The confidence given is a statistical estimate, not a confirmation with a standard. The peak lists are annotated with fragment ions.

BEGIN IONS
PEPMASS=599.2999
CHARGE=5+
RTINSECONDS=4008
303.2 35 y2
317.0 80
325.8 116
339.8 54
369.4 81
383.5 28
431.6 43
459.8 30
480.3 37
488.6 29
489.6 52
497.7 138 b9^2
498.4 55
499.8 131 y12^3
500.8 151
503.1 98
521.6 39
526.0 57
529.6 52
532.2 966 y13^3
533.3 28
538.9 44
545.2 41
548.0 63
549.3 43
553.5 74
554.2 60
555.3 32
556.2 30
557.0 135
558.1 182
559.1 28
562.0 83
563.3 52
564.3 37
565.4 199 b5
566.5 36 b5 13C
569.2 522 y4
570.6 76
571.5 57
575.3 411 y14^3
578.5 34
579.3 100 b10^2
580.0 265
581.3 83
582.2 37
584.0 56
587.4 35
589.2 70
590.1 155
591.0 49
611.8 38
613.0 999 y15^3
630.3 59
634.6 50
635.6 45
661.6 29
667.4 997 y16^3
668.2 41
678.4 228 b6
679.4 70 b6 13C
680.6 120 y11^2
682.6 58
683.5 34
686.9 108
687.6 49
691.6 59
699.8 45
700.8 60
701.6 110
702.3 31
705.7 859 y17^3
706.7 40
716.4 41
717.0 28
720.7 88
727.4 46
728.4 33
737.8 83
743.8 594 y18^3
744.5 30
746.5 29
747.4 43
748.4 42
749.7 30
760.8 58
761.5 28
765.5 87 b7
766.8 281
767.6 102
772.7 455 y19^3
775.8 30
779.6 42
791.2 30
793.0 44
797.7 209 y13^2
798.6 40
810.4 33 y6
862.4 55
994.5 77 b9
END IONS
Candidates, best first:
  GLHQEISNDYLEPHHDALIQLHEQR (firm)
Modified residues: none
Molecular formula: C130H198N40O42
Monoisotopic mass: 2991.4587 Da
Explained intensity: 60%
Cleavages seen: 13 of 24
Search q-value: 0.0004
Residues the ladder does not order: G1-E5, H15-I19, Q20-L21, H22-E23, Q24-R25

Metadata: The material is from Staphylococcus aureus subsp. aureus str. Newman. The sample: strain: Newman; material: cells; medium: chemically defined medium without methionine; treatment: methionine addition after methionine deprivation; dose: 10 mM methionine; time: 240 min after methionine addition; method: Orbitrap Elite, label-free. Enzymatic digestion was performed using trypsin. Fragmented using CID. Fragments were measured at unit resolution, so match them within 0.5 m/z.